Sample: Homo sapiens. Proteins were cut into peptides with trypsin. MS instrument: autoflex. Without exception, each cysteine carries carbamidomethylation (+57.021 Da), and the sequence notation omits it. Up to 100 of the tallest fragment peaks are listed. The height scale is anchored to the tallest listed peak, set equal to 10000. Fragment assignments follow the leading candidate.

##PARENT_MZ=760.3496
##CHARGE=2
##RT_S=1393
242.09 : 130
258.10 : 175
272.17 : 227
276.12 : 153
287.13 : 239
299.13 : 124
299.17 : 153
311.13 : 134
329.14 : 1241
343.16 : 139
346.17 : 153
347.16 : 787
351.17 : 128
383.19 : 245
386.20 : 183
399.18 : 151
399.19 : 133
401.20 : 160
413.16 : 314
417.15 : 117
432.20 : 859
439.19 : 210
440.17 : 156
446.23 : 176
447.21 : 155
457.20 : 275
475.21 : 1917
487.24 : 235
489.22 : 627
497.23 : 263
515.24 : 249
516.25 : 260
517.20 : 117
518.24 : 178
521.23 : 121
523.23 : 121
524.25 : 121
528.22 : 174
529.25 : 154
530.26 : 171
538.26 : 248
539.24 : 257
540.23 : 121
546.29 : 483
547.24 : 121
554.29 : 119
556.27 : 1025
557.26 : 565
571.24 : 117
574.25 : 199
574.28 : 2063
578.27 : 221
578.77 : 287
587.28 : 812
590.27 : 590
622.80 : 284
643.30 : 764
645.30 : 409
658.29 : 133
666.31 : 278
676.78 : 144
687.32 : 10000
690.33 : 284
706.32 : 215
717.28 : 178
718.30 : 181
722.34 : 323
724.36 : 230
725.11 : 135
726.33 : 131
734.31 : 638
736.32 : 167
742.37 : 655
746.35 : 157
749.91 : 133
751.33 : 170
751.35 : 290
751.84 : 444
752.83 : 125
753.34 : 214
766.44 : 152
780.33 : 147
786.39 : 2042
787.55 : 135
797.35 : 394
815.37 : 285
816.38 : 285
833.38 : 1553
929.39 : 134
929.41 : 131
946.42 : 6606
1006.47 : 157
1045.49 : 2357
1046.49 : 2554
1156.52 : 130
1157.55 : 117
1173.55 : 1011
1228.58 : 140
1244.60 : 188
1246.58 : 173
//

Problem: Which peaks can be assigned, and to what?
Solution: 574.28: y5, 1045.49: y9, 523.23: y9^2, 1173.55: y10, 587.28: y10^2, 1244.60: y11, 622.80: y11^2, 666.31: y12^2, 276.12: b3, 347.16: b4, 475.21: b5, 746.35: b7, 946.42: b9, 530.26: b10^2, 556.27: y5-H2O, 1156.52: y10-NH3, 578.27: y10-H2O^2, 578.77: y10-NH3^2, 258.10: b3-H2O, 329.14: b4-H2O, 457.20: b5-H2O, 929.39: b9-NH3, 751.35: precursor-H2O^2, 751.84: precursor-NH3^2, 1046.49: y9 13C

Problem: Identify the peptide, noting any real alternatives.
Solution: STSAQRDAELPSEE 95%

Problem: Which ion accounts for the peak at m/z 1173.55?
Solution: m/z 1173.55 is labelled y10, which refers to the last 10 residues (QRDAELPSEE), charge 1+.

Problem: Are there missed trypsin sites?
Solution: Missed cleavages: 1; C-terminal to R6.

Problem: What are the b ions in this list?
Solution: b3, b4, b5, b7, b9 and b10.